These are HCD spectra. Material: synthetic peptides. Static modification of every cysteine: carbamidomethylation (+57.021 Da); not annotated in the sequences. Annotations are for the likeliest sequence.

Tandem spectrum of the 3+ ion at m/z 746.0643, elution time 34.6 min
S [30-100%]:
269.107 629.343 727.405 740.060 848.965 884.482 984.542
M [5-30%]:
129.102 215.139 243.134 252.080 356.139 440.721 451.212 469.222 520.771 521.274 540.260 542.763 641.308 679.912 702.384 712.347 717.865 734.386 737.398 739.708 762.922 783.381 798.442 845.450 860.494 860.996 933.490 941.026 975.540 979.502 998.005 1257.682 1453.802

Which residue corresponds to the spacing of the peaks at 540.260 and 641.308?
Gap: 101.048 | Match: threonine (T) | Residue mass: 101.048

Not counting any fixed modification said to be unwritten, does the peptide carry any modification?
No, there is none to report.

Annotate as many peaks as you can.
y7 = 845.450 | y11 = 1257.682 | y11²⁺ = 629.343 | y13 +PV = 1453.802 | y13²⁺ = 727.405 | y14²⁺ +A = 762.922 | y15²⁺ +A = 798.442 | y16²⁺ +T = 848.965 | y17²⁺ +A = 884.482 | y18²⁺ +L = 941.026 | y19²⁺ +S = 984.542 | y20³⁺ +H = 702.384 | b2 +MH = 269.107 | b3 +S = 356.139 | b4 +L = 469.222 | b5 +A = 540.260 | b6 +T = 641.308 | b7 +A = 712.347 | b8 +A = 783.381 | b9²⁺ +P = 440.721 | b10 +V = 979.502 | y1-H2O = 129.102 | y19-H2O²⁺ = 975.540 | b4-H2O = 451.212 | p-H2O³⁺ = 740.060 | internal TL = 215.139

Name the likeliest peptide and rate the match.
MHSLATAAPVPTTLAQVDREK [99%]